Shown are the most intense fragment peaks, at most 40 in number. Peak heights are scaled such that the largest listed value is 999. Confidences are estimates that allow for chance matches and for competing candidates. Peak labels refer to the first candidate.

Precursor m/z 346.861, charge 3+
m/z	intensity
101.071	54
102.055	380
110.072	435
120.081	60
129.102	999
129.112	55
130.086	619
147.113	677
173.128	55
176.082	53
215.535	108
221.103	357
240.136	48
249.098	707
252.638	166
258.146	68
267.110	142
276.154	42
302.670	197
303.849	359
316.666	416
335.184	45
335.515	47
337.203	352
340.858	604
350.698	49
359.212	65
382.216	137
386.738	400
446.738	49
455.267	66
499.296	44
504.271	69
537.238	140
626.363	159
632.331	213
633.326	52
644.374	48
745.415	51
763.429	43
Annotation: 147.11 (y1) | 276.15 (y2) | 337.20 (y5^2+) | 386.74 (y6^2+) | 455.27 (y7^2+) | 303.85 (y7^3+) | 267.11 (b2) | 763.43 (b6) | 382.22 (b6^2+) | 446.74 (b7^2+) | 129.10 (y1-H2O) | 130.09 (y1-NH3) | 258.15 (y2-H2O) | 499.30 (y4-H2O) | 249.10 (b2-H2O) | 504.27 (b4-H2O) | 252.64 (b4-H2O^2+) | 632.33 (b5-H2O) | 316.67 (b5-H2O^2+) | 745.42 (b6-H2O) | 102.06 (a1) | 340.86 (precursor-H2O^3+) | 101.07 (imm(Q)) | 110.07 (imm(H)) | 129.11 (imm(R))
First choice: EHVRQLEK
Assignment confidence: 98%
Formula: C44H75N15O14 | Calculated mass: 1037.5618 Da | Backbone bonds with an ion: 5 of 7 | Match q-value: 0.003 | Taxon: Mus musculus | Neutral mass: 1037.561 Da | Stretches of unproven order: R4-L6

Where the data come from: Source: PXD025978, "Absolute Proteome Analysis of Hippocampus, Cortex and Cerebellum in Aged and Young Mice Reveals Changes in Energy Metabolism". Sample origin: Mus musculus. Conditions of this sample: strain: C57BL/10J; extract: SDS lysate, MED FASP LysC and trypsin digest. The proteins underwent trypsin digestion. MS instrument: Q Exactive HF | fragmentation: HCD.